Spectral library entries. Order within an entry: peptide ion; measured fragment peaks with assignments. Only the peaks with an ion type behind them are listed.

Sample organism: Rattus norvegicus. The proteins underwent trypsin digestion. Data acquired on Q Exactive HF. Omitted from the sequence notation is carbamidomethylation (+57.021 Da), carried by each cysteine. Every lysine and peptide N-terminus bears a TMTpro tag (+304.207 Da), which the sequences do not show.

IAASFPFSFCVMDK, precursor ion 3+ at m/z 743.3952
120.081 46 imm(F)
217.133 7 int. FP-CO
245.128 6 int. FP
305.214 9 intact tag
314.150 23 int. SFP-H2O
332.161 12 int. SFP
418.298 14 b1+
451.320 64 y1+
489.336 7 b2+
560.373 12 b3+
566.347 36 y2+
629.395 19 b4-H2O+
647.406 35 b4+
697.387 60 y3+
766.480 19 a5+
776.462 39 b5-H2O+
794.473 100 b5+
956.487 5 y5+
1038.596 12 b7+
1125.630 9 b8+
Match confidence: 99%

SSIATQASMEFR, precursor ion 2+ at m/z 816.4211
120.081 2 imm(F)
158.092 2 y1-NH3+
175.119 8 y1+
305.161 3 y2-NH3+
305.214 8 intact tag
322.187 11 y2+
392.247 4 b1+
479.278 5 b2+
564.368 2 a3+
592.362 4 b3+
663.400 6 b4+
669.302 2 y5+
740.340 3 y6+
764.447 4 b5+
868.396 2 y7+
874.495 2 b6-H2O+
892.506 3 b6+
963.543 5 b7+
969.446 4 y8+
1032.561 2 b8-H2O+
1040.482 8 y9+
1050.582 2 b8+
1153.565 3 y10+
1240.599 7 y11+
1310.659 3 b10+
1631.837 100 prec+
Match confidence: 99%

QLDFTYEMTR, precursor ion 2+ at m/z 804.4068
120.081 10 imm(F)
136.076 12 imm(Y)
158.092 4 y1-NH3+
175.119 17 y1+
259.140 4 y2-NH3+
305.214 10 intact tag
390.181 3 y3-NH3+
405.278 3 a1+
407.207 9 y3+
433.273 10 b1+
546.357 4 b2+
661.384 15 b3+
699.312 3 y5+
795.895 2 prec-NH3++
800.362 4 y6+
808.454 6 b4+
891.489 5 b5-H2O+
909.500 9 b5+
947.429 50 y7+
1054.554 3 b6-H2O+
1062.455 8 y8+
1072.564 3 b6+
1175.540 12 y9+
1201.606 9 b7+
1607.802 100 prec+
Match confidence: 99%